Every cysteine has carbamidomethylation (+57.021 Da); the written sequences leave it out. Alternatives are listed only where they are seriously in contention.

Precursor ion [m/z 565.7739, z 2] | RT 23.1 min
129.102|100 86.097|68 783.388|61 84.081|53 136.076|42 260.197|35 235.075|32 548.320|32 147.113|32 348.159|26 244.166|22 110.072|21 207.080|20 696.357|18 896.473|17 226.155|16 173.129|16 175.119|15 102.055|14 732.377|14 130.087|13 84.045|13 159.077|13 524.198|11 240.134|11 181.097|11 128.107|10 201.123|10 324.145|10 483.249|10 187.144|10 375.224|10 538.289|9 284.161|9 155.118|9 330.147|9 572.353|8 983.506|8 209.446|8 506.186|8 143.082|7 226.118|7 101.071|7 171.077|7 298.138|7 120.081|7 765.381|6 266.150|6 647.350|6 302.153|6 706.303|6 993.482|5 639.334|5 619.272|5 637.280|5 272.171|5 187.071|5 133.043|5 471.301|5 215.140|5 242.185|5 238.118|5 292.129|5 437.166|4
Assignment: M(ox)SISGTYDLK - 99%
PTMs: oxidation on M1
Elemental formula: C48H79N11O18S
Calculated mass: 1129.5325 Da
Order not fixed by the main ion series: none
Fragment ions:
129.102|100[y1-18] 86.097|68[immonium L/I] 783.388|61[y7] 84.081|53[immonium K-17] 136.076|42[immonium Y] 260.197|35[y2] 235.075|32[b2] 548.320|32[unknown] 147.113|32[y1] 348.159|26[b3] 244.166|22[unknown] 110.072|21[unknown] 207.080|20[a2] 696.357|18[y6] 896.473|17[y8] 226.155|16[unknown] 173.129|16[internal-SI-28] 175.119|15[unknown] 102.055|14[unknown] 732.377|14[unknown] 130.087|13[y1-17] 84.045|13[unknown] 159.077|13[internal-GT] 524.198|11[unknown] 240.134|11[unknown] 181.097|11[unknown] 128.107|10[unknown] 201.123|10[internal-SI] 324.145|10[unknown] 483.249|10[y9-18^2] 187.144|10[unknown] 375.224|10[y3] 538.289|9[y4] 284.161|9[b3-64] 155.118|9[unknown] 330.147|9[b3-18] 572.353|8[unknown] 983.506|8[y9] 209.446|8[unknown] 506.186|8[unknown] 143.082|7[unknown] 226.118|7[unknown] 101.071|7[unknown] 171.077|7[b2-64] 298.138|7[unknown] 120.081|7[unknown] 765.381|6[y7-18] 266.150|6[unknown] 647.350|6[unknown] 302.153|6[unknown] 706.303|6[unknown] 993.482|5[unknown] 639.334|5[y5] 619.272|5[unknown] 637.280|5[unknown] 272.171|5[unknown] 187.071|5[unknown] 133.043|5[unknown] 471.301|5[unknown] 215.140|5[unknown] 242.185|5[y2-18] 238.118|5[unknown] 292.129|5[unknown] 437.166|4[internal-GTYD]

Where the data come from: Organism: Ursus arctos arctos. Recorded for this sample: material: blood plasma (EDTA); extract: 50K MWCO filter permeate. Protease for the digest: trypsin. Acquisition: HCD on Q Exactive HF.